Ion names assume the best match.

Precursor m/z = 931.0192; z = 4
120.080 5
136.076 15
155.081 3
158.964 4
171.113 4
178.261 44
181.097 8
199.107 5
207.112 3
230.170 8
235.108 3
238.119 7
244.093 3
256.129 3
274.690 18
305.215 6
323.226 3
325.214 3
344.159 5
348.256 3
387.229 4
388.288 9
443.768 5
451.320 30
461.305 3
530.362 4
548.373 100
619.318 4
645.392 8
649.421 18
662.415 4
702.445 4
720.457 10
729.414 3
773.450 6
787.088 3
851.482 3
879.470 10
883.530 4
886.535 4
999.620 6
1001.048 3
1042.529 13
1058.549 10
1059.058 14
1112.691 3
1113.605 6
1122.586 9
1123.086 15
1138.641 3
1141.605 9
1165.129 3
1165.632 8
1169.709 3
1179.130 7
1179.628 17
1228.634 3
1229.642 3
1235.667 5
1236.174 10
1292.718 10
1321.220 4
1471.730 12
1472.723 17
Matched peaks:
| m/z | ion |
|---|---|
| 451.320 | y1 |
| 548.373 | y2 |
| 274.690 | y2(2+) |
| 649.421 | y3 |
| 325.214 | y3(2+) |
| 720.457 | y4 |
| 883.530 | y5 |
| 1138.641 | y8 |
| 235.108 | b2 |
| 619.318 | b5 |
| 879.470 | b7 |
| 1042.529 | b8 |
| 1141.605 | b9 |
| 1228.634 | b10 |
| 1471.730 | b12 |
| 1001.048 | b14(2+) |
| 1058.549 | b15(2+) |
| 1122.586 | b16(2+) |
| 1179.130 | b17(2+) |
| 1235.667 | b18(2+) |
| 530.362 | y2-18 |
| 702.445 | y4-18 |
| 207.112 | a2 |
| 851.482 | a7 |
| 1113.605 | a9 |
| 155.081 | GP internal |
| 171.113 | LG internal |
| 181.097 | PT-18 internal |
| 199.107 | PT internal |
| 238.119 | GPT-18 internal |
| 244.093 | QD internal |
| 256.129 | GPT internal |
| 645.392 | DPK[TMTpro] internal |
| 773.450 | QDPK[TMTpro] internal |
| 886.535 | PK[TMTpro]DQL internal |
| 999.620 | PK[TMTpro]DQLL internal |
| 120.080 | imm(F) |
| 136.076 | imm(Y) |
| 305.215 | intact tag |
| 1059.058 | b15(2+) iso1 |
| 1123.086 | b16(2+) iso1 |
| 1179.628 | b17(2+) iso1 |
| 1229.642 | b10 iso1 |
| 1236.174 | b18(2+) iso1 |
| 1472.723 | b12 iso1 |
Top candidate: AYLRDFIYVSQDPK[TMTpro]DQLLLGPTYATPK[TMTpro] (0.99)
PTMs: a TMTpro tag on K14 and a TMTpro tag on K27
Chemical formula: C161[13C]14H272N36[15N]4O48
Calculated monoisotopic mass: 3720.0424 Da
Precursor mass error: +1.4 ppm
Share of listed intensity explained: 78%
Bond coverage: 18 of 26
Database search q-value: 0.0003
Protein match: Trifunctional enzyme subunit beta, mitochondrial (Hadhb, Q99JY0)
Stretches of unproven order: A1-Y2, L3-D5, F6-I7, Q11-D12, P13-K14, G20-T22

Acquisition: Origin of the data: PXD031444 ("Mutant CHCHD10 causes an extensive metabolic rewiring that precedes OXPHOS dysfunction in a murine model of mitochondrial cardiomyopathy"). Source organism: Mus musculus. Sample details: material: heart. Proteolysis: trypsin. The fragmentation method was HCD, and the measurements were made on Orbitrap Fusion Lumos.